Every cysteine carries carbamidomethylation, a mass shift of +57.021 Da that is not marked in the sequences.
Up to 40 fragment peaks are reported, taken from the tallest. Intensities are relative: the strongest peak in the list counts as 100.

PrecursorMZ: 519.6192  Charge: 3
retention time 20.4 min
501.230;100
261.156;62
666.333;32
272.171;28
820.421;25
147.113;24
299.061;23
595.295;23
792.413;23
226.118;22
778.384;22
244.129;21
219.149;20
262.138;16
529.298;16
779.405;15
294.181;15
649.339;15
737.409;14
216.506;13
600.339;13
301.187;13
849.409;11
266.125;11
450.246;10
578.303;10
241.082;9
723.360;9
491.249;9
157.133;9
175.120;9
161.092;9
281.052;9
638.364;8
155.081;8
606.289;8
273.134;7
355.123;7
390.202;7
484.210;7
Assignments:
820.421 y7
147.113 y1
649.339 y12-H2O^2
723.360 y6
638.364 b6
Proposed peptide: LKGPQNVPFEGDKK, high
PTMs: none; Formula: C70H113N19O21; Monoisotopic mass: 1555.8358 Da; Error: -0.0 ppm; Share of listed intensity explained: 11%; Backbone bonds with an ion: 4 of 13; Measured neutral mass: 1555.836 Da

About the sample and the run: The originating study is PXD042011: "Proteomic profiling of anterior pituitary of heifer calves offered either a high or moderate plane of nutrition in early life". Material from Bos taurus was analysed. Conditions of this sample: material: anterior pituitary; treatment: high plane of nutrition; time: 21 weeks of age. The sample was digested using trypsin. Setup: Q Exactive HF, HCD.